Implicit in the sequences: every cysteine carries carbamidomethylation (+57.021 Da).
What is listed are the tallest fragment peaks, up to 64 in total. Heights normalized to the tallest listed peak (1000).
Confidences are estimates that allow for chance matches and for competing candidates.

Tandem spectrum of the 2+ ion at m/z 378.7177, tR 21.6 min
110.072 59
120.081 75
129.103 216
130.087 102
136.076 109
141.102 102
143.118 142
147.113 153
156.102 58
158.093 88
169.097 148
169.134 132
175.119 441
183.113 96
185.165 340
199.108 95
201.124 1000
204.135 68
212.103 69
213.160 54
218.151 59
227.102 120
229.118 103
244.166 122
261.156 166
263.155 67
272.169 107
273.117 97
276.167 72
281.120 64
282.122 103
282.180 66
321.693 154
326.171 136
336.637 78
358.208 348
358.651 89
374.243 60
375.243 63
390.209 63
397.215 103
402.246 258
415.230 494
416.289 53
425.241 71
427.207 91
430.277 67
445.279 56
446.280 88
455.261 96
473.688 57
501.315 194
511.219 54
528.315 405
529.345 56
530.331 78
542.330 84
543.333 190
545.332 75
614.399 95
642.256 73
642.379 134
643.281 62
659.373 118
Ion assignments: {"129.103": "y1-H2O", "130.087": "y1-NH3", "147.113": "y1", "201.124": "a2", "204.135": "y2", "212.103": "internal GPG", "229.118": "b2", "261.156": "y3", "358.208": "y4", "415.230": "y5", "528.315": "y6"}
Proposed peptide: DIIGPGGK [0.99]
Error: +4.1 ppm
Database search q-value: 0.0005
Measured neutral mass: 755.421 Da
Residues whose order the peaks leave open: D1-I2

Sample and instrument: Taxon: Moorella thermoacetica ATCC 39073. The protein sample was treated with trypsin for digestion. Peptides were fragmented with HCD and the spectra were recorded on Orbitrap Fusion Lumos.